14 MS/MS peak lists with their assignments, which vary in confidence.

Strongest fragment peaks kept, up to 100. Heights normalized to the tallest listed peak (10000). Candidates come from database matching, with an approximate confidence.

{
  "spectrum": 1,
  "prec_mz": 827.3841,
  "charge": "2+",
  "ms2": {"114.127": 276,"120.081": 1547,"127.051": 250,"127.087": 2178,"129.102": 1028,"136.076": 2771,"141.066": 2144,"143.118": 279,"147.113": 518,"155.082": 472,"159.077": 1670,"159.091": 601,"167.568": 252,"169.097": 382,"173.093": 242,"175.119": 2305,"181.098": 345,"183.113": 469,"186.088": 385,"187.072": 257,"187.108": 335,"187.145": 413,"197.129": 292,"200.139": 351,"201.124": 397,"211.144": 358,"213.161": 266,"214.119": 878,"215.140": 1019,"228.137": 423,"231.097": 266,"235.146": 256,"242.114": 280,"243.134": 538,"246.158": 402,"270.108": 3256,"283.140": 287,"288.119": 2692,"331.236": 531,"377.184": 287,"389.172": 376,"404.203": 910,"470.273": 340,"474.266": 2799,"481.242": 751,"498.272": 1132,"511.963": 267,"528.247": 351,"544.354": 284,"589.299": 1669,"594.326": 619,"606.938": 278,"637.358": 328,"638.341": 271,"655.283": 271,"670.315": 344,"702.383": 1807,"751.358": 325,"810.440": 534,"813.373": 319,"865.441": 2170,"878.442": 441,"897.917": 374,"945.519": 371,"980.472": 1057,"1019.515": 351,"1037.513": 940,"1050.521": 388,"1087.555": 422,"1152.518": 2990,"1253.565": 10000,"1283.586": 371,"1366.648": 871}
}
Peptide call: GTEITD(cam)DYLDGLER - 0.75
Annotation: y1 (175.119), y4 (474.266), y5 (589.299), y6 (702.383), y7 (865.441), y8 (980.472), y9 (1152.518), y10 (1253.565), y11 (1366.648), b2 (159.077), b3 (288.119), b2-H2O (141.066), b3-H2O (270.108), internal IT-CO (187.145), internal IT-H2O (197.129), internal IT (215.140), internal TE (231.097), internal EI (243.134), Imm-Y (136.076)

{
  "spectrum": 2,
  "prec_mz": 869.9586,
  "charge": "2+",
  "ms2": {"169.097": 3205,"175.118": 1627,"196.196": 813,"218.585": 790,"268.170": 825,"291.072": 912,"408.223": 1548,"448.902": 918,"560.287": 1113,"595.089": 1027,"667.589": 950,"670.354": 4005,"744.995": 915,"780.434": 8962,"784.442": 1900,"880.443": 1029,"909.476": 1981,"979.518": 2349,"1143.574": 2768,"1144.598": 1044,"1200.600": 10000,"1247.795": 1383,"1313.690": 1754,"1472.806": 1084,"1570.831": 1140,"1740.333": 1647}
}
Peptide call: PAVGTIGAYEPPSGPGLR - 0.90
Modified residues: none; Calculated monoisotopic mass: 1737.9050 Da; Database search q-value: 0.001; Order taken from the database: P1-A2, G4-T5, A8-Y9, P11-L17
Annotation: y1 (175.118), y8 (780.434), y9 (909.476), y11 (1143.574), y12 (1200.600), y13 (1313.690), y16 (1570.831), b2 (169.097), b3 (268.170), b5-H2O (408.223)

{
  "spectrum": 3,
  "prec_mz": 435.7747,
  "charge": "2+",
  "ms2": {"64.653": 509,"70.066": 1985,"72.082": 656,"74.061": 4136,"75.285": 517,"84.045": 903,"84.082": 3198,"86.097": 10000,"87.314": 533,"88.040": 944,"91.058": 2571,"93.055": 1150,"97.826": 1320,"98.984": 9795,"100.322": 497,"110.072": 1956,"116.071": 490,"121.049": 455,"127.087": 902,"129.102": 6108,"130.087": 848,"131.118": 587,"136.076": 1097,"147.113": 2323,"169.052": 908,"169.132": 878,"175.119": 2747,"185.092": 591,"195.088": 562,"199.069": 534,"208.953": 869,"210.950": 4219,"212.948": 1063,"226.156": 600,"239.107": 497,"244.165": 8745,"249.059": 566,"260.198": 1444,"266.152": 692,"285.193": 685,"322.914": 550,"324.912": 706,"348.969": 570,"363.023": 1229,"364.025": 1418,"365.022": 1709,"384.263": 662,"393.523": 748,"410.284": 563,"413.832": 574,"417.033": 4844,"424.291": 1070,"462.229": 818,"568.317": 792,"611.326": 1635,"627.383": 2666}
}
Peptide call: IK(carb)VKDPK - 0.55 or (carb)-IKVKDPK - 0.25
Annotation (best match): y1 (147.113), y2 (244.165), b2 (285.193), b3 (384.263), b5 (627.383), y1-H2O (129.102), y1-NH3 (130.087), y2-H2O (226.156), Imm-P (70.066), Imm-V (72.082), Imm-K-NH3 (84.082), Imm-L/I (86.097), Imm-D (88.040)

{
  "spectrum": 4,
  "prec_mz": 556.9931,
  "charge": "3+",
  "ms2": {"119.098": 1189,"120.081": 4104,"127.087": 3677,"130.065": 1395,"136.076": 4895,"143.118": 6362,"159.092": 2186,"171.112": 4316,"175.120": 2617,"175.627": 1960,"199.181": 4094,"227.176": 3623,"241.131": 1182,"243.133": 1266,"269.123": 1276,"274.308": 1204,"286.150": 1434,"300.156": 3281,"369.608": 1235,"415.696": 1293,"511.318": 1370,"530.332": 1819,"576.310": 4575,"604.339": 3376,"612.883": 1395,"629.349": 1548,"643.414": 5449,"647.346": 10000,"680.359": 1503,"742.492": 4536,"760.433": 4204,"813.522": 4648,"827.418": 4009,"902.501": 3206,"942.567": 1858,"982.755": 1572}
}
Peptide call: ILLEGLQAALATK(carb)ER - 0.20 or IILEGLQAALATK(carb)ER - 0.20
Annotation (best match): y1 (175.120), y4 (576.310), y5 (647.346), y6 (760.433), y8 (902.501), b2 (227.176), y2-H2O (286.150), a2 (199.181), internal LEG (300.156)

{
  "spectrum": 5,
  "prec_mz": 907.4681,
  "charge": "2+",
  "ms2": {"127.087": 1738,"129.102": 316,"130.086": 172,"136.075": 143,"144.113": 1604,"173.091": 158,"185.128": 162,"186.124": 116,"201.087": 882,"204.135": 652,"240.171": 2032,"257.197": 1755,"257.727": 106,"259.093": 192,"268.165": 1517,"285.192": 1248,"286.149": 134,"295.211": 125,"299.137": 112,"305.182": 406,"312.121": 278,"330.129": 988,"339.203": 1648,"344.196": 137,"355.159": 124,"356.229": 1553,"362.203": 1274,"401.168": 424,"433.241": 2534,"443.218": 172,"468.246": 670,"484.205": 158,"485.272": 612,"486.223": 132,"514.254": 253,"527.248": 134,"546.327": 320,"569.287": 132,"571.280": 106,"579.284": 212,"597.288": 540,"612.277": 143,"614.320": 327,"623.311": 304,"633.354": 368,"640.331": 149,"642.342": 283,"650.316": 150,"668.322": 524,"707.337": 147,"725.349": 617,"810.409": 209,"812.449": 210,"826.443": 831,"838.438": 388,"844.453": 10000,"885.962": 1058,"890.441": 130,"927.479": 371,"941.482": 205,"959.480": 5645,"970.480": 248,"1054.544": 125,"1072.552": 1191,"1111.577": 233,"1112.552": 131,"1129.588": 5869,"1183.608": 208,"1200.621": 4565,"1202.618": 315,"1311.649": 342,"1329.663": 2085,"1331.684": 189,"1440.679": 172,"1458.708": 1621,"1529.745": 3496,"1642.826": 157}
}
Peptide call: K(carb)LAEEAGIDPNSIAGTGK - 0.90
Modified residues: carbamylation on K1; Calculated monoisotopic mass: 1812.9218 Da; Order taken from the database: G7-I8, P10-N11, G17-K18
Annotation: y2 (204.135), y3 (305.182), y4 (362.203), y5 (433.241), y6 (546.327), y7 (633.354), y9 (844.453), y10 (959.480), y12 (1129.588), y13 (1200.621), y14 (1329.663), y15 (1458.708), y16 (1529.745), y17 (1642.826), b2 (285.192), b3 (356.229), b4 (485.272), b5 (614.320), b9 (970.480), y1-H2O (129.102), y1-NH3 (130.086), y2-H2O (186.124), y4-H2O (344.196), y9-H2O (826.443), y11-H2O (1054.544), y12-H2O (1111.577), y12-NH3 (1112.552), y14-H2O (1311.649), b2-NH3 (268.165), b3-NH3 (339.203), b4-NH3 (468.246), b5-NH3 (597.288), b6-NH3 (668.322), b7-NH3 (725.349), b8-NH3 (838.438), a1 (144.113), a2 (257.197), internal AE-CO (173.091), internal LA (185.128), internal AE (201.087), internal EE (259.093), internal PNS (299.137), internal AEE-H2O (312.121), internal AEE (330.129), internal AEEA (401.168)

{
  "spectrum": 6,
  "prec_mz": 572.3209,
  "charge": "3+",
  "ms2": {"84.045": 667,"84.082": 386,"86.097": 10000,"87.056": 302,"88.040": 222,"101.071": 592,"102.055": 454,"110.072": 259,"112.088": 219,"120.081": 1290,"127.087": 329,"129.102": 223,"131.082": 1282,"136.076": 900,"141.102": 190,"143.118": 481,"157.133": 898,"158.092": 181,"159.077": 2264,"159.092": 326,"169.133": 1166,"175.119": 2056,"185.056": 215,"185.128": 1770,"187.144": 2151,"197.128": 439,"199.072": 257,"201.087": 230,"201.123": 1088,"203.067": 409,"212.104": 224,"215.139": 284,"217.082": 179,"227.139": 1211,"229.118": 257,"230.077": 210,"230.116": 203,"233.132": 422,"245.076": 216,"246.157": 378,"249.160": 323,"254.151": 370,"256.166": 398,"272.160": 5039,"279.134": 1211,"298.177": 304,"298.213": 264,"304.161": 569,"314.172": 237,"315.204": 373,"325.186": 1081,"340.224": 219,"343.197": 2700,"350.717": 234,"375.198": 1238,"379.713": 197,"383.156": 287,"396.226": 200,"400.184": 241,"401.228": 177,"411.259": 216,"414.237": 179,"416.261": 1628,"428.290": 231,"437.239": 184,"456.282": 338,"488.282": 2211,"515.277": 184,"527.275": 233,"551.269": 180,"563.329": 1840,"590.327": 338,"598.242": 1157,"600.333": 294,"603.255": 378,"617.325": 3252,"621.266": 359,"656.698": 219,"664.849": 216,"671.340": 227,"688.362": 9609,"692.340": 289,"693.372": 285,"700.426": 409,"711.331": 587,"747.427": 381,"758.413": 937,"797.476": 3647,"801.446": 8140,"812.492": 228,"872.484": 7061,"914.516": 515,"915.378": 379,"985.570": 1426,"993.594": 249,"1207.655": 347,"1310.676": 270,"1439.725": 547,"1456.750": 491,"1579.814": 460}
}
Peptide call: unknown

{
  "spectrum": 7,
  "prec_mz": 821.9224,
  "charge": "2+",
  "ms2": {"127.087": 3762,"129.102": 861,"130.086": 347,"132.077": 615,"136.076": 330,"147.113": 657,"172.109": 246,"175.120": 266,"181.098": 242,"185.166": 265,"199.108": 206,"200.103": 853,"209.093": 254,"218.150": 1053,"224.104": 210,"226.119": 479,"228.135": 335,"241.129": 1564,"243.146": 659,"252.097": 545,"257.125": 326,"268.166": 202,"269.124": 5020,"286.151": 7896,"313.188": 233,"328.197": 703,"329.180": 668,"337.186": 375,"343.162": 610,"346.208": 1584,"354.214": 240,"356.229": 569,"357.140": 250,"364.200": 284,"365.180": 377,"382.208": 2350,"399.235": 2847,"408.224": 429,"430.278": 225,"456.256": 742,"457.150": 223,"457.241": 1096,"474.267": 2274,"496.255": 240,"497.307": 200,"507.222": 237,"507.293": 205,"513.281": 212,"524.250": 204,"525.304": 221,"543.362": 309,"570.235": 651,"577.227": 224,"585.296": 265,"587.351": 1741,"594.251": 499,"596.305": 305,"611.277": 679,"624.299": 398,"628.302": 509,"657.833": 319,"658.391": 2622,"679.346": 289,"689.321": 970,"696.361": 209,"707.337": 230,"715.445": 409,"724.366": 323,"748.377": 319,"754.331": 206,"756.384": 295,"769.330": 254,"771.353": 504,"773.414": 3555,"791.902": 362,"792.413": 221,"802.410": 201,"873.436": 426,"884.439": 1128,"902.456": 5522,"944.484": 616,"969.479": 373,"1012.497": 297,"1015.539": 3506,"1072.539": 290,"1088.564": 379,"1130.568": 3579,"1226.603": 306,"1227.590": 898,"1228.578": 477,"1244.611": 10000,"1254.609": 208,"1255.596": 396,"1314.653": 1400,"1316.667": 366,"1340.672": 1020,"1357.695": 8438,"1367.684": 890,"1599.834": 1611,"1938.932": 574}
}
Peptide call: NK(carb)LNDLEDALQQAK - 0.90
Modified residues: carbamylation on K2; Calculated monoisotopic mass: 1641.8322 Da; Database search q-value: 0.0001; Order taken from the database: N1-K2
Annotation: y1 (147.113), y2 (218.150), y3 (346.208), y4 (474.267), y5 (587.351), y6 (658.391), y7 (773.414), y8 (902.456), y9 (1015.539), y10 (1130.568), y11 (1244.611), y12 (1357.695), y12²⁺ (679.346), b2 (286.151), b3 (399.235), b4 (513.281), b5 (628.302), b10²⁺ (585.296), y1-H2O (129.102), y1-NH3 (130.086), y3-H2O (328.197), y3-NH3 (329.180), y4-H2O (456.256), y4-NH3 (457.241), y7-NH3 (756.384), y8-H2O (884.439), y11-H2O (1226.603), y11-NH3 (1227.590), y12-NH3 (1340.672), b2-NH3 (269.124), b3-NH3 (382.208), b4-NH3 (496.255), b5-NH3 (611.277), b6-NH3 (724.366), internal QA-CO (172.109), internal QA (200.103), internal LN (228.135), internal QQ (257.125), internal ALQ (313.188), internal LND (343.162)

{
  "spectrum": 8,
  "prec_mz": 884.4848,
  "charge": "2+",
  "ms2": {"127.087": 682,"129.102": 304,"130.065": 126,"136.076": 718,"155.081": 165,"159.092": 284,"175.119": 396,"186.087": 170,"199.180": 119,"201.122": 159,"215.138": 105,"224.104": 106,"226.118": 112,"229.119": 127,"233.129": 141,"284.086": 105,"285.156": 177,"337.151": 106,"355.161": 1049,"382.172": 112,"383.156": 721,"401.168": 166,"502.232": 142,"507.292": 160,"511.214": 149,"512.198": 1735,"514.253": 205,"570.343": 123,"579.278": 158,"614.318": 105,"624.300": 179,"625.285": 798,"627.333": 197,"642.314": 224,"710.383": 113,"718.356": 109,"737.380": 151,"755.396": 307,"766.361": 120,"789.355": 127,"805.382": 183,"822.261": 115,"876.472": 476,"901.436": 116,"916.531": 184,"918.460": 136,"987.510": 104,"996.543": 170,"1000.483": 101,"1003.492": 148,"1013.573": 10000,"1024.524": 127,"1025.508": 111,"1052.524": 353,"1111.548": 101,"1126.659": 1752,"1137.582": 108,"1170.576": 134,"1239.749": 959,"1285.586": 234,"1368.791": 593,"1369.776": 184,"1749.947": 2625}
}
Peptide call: QN(deam)GVELLPGTNVTGVLR - 0.90
Modified residues: deamidation on N2; Calculated monoisotopic mass: 1766.9527 Da; Order taken from the database: Q1-V4, G9-L16
Annotation: y1 (175.119), y9 (916.531), y10 (1013.573), y10²⁺ (507.292), y11 (1126.659), y12 (1239.749), y13 (1368.791), b6 (642.314), b7 (755.396), y10-NH3 (996.543), b3-NH3 (284.086), b4-H2O (382.172), b4-NH3 (383.156), b5-H2O (511.214), b5-NH3 (512.198), b6-H2O (624.300), b6-NH3 (625.285), b7-H2O (737.380), a6 (614.318), internal PG-CO (127.087), internal PG (155.081), internal VT (201.122), internal VE (229.119), internal N(deam)GVE (401.168)

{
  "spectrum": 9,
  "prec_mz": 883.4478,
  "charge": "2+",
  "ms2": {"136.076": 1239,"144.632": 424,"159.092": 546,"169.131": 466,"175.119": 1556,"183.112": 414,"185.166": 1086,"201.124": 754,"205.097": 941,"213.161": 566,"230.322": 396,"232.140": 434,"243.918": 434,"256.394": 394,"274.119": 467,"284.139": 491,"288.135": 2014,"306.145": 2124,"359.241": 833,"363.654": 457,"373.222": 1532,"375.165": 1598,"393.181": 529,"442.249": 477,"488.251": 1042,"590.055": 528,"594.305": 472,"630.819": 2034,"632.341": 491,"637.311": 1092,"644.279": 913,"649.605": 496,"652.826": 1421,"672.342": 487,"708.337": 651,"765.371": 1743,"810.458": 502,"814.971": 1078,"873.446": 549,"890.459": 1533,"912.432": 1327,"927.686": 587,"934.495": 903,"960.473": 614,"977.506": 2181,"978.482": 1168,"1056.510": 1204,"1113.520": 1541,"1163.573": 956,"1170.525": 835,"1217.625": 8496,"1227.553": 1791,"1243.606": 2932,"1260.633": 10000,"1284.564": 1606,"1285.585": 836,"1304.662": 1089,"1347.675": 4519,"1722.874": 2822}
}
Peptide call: FGTISPWSSK(carb)ASDIAR - 0.85
Modified residues: carbamylation on K10; Calculated monoisotopic mass: 1764.8795 Da; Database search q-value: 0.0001; Order taken from the database: F1-G2, S9-K10, A11-D13, I14-A15
Annotation: y1 (175.119), y3 (359.241), y6 (632.341), y8 (890.459), y9 (977.506), y10 (1163.573), y11 (1260.633), y11²⁺ (630.819), y12 (1347.675), b2 (205.097), b3 (306.145), y8-NH3 (873.446), y9-NH3 (960.473), y11-NH3 (1243.606), b3-H2O (288.135), b5-H2O (488.251), b11-H2O²⁺ (594.305), internal IS-H2O (183.112), internal IS (201.124), internal WS (274.119), internal PW (284.139), Imm-W (159.092)

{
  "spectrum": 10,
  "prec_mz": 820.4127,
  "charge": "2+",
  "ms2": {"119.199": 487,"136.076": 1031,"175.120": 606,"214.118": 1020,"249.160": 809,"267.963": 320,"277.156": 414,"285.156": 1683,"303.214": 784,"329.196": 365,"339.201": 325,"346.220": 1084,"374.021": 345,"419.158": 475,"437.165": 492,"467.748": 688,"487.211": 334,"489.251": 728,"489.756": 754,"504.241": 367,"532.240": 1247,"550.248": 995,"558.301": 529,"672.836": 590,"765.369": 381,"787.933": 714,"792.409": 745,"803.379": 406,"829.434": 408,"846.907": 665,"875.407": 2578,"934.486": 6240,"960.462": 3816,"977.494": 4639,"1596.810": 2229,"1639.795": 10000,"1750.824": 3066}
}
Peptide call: IYGDTIPGHQPDK(carb)R - 0.40
Annotation: y1 (175.120), y2 (346.220), y4 (558.301), y8 (977.494), y8²⁺ (489.251), b2 (277.156), b5 (550.248), y2-NH3 (329.196), y8-NH3 (960.462), b5-H2O (532.240), a2 (249.160), internal YGDT (437.165), Imm-Y (136.076), y8²⁺ 13C (489.756)

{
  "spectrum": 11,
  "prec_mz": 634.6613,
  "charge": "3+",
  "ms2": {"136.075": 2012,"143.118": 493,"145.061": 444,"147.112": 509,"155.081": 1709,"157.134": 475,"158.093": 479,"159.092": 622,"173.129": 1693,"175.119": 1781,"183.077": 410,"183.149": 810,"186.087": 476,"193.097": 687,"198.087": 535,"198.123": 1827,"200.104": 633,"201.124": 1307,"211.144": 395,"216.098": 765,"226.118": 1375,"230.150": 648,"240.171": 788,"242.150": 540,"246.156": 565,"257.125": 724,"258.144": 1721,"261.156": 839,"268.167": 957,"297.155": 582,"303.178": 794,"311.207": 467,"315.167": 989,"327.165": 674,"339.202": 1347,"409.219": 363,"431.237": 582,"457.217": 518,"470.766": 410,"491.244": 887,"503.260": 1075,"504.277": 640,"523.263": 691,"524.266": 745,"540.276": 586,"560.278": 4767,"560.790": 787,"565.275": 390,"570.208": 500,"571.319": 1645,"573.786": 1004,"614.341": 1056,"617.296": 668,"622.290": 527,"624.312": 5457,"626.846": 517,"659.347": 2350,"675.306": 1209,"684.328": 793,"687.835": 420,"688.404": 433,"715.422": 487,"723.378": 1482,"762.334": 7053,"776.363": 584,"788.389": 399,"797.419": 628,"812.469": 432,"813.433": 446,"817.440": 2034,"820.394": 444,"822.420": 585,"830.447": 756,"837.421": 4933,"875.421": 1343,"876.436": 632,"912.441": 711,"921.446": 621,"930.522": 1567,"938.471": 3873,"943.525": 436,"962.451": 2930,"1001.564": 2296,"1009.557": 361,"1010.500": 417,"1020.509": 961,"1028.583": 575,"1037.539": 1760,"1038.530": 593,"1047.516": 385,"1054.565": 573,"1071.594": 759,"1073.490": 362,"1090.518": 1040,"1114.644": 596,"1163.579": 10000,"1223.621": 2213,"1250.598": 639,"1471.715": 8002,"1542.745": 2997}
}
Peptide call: KQISNLQQSISDAE(cam)QR - 0.65 or KQISNLQQSISD(cam)AEQR - 0.05
Annotation (best match): y1 (175.119), y2 (303.178), y4 (560.278), y5 (675.306), y6 (762.334), y7 (875.421), y8 (962.451), y9 (1090.518), b5 (571.319), b7 (812.469), b8²⁺ (470.766), b11²⁺ (614.341), y1-NH3 (158.093), y9-NH3 (1073.490), b9-H2O (1009.557), internal ISN-H2O (297.155), internal ISN (315.167)

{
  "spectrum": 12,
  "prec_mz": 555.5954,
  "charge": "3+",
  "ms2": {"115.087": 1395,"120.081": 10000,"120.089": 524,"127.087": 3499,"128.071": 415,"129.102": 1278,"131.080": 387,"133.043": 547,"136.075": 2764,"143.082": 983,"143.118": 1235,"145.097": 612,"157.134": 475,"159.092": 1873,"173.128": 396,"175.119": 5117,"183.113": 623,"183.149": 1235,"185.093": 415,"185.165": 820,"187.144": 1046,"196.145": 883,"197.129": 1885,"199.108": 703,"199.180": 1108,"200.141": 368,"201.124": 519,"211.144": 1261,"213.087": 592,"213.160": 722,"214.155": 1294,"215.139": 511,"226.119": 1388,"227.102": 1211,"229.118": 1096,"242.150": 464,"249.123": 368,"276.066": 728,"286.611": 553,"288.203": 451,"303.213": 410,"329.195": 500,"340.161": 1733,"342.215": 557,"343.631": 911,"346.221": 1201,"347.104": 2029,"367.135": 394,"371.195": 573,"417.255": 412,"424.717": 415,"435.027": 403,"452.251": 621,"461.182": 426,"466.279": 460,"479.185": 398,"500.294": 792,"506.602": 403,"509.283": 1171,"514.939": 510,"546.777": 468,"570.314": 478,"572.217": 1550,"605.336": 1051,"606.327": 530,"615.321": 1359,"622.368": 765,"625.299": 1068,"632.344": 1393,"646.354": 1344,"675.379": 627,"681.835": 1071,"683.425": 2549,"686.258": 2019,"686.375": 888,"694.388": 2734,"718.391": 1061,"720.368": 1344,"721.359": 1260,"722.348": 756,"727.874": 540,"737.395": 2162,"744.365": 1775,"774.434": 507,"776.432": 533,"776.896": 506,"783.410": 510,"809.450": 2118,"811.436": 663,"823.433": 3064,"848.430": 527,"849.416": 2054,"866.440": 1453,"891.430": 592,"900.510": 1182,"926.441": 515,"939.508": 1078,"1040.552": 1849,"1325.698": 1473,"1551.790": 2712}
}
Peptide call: C(cam)DAPQNLEDLYK(carb)R - 0.90
Modified residues: carbamidomethylation on C1 and carbamylation on K12; Calculated monoisotopic mass: 1663.7624 Da; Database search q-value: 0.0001; Order taken from the database: C1-D2, P4-Q5
Annotation: y1 (175.119), y2 (346.221), y3 (509.283), y4 (622.368), y5 (737.395), y6 (866.440), b2 (276.066), b3 (347.104), b5 (572.217), b6 (686.258), y2-NH3 (329.195), y5-NH3 (720.368), y6-H2O (848.430), y6-NH3 (849.416), y6-H2O²⁺ (424.717), y12-NH3²⁺ (744.365), a1 (133.043), internal PQN (340.161), Imm-Y (136.075)

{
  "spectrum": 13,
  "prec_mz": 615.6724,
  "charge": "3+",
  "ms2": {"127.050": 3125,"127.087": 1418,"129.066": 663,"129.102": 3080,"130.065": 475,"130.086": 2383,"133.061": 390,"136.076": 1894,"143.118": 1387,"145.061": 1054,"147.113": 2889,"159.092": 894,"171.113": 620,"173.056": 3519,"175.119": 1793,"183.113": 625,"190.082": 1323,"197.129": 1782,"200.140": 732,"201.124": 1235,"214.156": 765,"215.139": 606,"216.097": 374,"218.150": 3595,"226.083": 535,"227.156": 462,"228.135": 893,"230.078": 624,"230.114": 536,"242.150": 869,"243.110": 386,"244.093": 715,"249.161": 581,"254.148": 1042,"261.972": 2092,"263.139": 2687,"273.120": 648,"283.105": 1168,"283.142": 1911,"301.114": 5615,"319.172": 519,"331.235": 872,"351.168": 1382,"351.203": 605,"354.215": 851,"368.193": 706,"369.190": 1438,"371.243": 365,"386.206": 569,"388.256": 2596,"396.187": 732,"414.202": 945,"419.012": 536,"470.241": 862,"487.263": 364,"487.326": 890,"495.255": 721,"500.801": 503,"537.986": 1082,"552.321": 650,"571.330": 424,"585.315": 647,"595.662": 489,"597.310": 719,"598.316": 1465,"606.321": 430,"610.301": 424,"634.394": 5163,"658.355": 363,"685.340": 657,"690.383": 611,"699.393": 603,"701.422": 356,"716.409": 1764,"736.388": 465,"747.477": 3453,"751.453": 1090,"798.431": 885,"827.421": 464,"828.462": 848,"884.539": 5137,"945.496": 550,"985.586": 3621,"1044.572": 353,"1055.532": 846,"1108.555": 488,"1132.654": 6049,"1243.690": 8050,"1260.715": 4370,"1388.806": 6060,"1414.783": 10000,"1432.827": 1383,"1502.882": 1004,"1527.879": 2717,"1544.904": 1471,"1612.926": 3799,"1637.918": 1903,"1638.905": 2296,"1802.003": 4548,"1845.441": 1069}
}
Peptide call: GDQIK(carb)QFTHIFVGLAK - 0.90
Modified residues: carbamylation on K5; Calculated monoisotopic mass: 1843.9945 Da; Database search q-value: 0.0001; Order taken from the database: G1-D2
Annotation: y1 (147.113), y2 (218.150), y3 (331.235), y4 (388.256), y5 (487.326), y6 (634.394), y7 (747.477), y8 (884.539), y9 (985.586), y10 (1132.654), y11 (1260.715), y12²⁺ (716.409), y13 (1544.904), b2 (173.056), b3 (301.114), b4 (414.202), b10²⁺ (606.321), y1-H2O (129.102), y1-NH3 (130.086), y2-H2O (200.140), y2-NH3 (201.124), y11-NH3 (1243.690), y12-NH3 (1414.783), y13-NH3 (1527.879), y14-NH3²⁺ (828.462), b3-H2O (283.105), b4-H2O (396.187), b10-H2O²⁺ (597.310), a2 (145.061), a3 (273.120), a4 (386.206), internal GL-CO (143.118), internal GL (171.113), internal QI-CO (214.156), internal DQ-CO (216.097), internal QI (242.150), internal DQ (244.093)

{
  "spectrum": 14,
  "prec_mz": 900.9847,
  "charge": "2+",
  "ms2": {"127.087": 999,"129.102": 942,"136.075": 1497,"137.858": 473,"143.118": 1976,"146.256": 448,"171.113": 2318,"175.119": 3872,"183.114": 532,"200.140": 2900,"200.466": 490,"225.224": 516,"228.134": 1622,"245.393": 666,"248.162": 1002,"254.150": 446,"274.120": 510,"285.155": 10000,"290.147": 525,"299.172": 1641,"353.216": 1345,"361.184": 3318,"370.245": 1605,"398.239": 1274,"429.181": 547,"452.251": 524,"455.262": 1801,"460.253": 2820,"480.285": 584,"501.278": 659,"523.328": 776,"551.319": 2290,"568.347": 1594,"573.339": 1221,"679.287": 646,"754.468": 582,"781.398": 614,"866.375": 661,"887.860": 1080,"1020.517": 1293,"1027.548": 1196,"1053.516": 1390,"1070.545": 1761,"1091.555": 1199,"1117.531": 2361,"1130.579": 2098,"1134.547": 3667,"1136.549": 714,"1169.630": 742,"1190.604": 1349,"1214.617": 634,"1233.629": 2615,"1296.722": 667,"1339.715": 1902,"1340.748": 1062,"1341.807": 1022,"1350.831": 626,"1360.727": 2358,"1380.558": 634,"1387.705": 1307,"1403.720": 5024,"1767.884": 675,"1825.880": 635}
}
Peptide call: AVNIGLVNEM(ox)K(carb)IVADR - 0.90
Modified residues: oxidation on M10 and carbamylation on K11; Calculated monoisotopic mass: 1799.9564 Da; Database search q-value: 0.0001; Order taken from the database: A1-V2, E9-K11
Annotation: y1 (175.119), y2 (290.147), y3 (361.184), y4 (460.253), y5 (573.339), y8 (1020.517), y9 (1134.547), y10 (1233.629), y12 (1403.720), b2 (171.113), b3 (285.155), b4 (398.239), b5 (455.262), b6 (568.347), y9-NH3 (1117.531), y10-CH4SO (1169.630), b6-NH3 (551.319), a2 (143.118), a4 (370.245), internal NI-CO (200.140), internal NI (228.134)

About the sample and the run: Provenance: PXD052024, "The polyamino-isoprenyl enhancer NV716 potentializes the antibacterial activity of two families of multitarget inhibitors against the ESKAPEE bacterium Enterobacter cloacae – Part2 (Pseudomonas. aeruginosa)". Source species: Pseudomonas aeruginosa BWHPSA046. Digested with trypsin. Note that the instrument was Q Exactive Plus. Multiply charged fragments may be listed at their singly charged m/z, since the data were charge-deconvoluted.